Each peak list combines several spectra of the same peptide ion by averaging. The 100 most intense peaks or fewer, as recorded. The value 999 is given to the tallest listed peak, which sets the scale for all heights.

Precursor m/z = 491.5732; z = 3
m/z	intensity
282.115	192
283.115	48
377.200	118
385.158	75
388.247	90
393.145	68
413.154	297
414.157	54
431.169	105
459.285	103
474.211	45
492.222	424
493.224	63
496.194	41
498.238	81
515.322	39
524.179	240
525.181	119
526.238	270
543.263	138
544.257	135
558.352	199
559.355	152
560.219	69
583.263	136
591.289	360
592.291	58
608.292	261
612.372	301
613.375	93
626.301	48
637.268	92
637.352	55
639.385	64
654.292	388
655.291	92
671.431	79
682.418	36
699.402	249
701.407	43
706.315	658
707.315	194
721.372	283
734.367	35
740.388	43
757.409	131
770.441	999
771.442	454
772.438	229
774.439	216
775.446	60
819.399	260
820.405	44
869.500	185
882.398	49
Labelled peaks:
| m/z | ion |
|---|---|
| 282.12 | b3 |
| 283.12 | b3 isotope |
| 377.20 | y3 |
| 385.16 | a4 |
| 413.15 | b4 |
| 414.16 | b4 isotope |
| 431.17 | internal DVDT |
| 474.21 | y4-H2O |
| 498.24 | a5 |
| 526.24 | b5 |
| 591.29 | y5 |
| 592.29 | y5 isotope |
| 626.30 | a6 |
| 637.27 | b6-NH3 |
| 654.29 | b6 |
| 655.29 | b6 isotope |
| 706.32 | y6 |
| 707.32 | y6 isotope |
| 819.40 | y7 |
| 820.41 | y7 isotope |
| 882.40 | b8 |
Putative peptide: GSHMLQIDVDTEK - almost certain
Formula: C61H101N17O23S
Matched intensity: 38%
Bonds covered: 7 of 12
Residues the ladder does not order: G1-H3, V9-D10, T11-K13

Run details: Biological source: Zea mays. Spectra were acquired by CID fragmentation.